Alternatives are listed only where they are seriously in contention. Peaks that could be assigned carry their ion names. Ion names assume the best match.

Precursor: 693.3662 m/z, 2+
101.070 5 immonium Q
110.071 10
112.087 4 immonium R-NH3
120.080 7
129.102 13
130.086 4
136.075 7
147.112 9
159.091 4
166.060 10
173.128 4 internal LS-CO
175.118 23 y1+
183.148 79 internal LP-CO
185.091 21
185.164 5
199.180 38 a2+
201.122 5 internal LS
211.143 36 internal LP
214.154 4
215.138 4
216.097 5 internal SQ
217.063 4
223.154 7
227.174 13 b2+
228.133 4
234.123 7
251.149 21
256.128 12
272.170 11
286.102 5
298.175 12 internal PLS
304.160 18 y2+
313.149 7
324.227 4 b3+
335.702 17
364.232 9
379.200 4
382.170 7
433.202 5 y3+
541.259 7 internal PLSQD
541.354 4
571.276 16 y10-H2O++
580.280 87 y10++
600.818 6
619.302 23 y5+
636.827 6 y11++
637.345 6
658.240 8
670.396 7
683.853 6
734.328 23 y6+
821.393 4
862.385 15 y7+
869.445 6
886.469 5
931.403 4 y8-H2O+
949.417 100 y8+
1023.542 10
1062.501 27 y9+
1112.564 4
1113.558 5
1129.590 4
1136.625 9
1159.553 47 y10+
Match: LLPLSQDSVEER - very high
Mods: none
Elemental formula: C59H100N16O22
Calculated monoisotopic mass: 1384.7198 Da
Explained intensity: 67%
Backbone bonds with an ion: 10 of 11
Protein match: Nuclear pore complex protein Nup93 (NUP93, A0A671V5B0)
Observed mass: 1384.718 Da
Residues whose order the peaks leave open: S8-V9

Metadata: Organism: Sparus aurata. Experimental condition: material: skin mucus; treatment: hypoxia. Digest: trypsin. These spectra were measured on Q Exactive.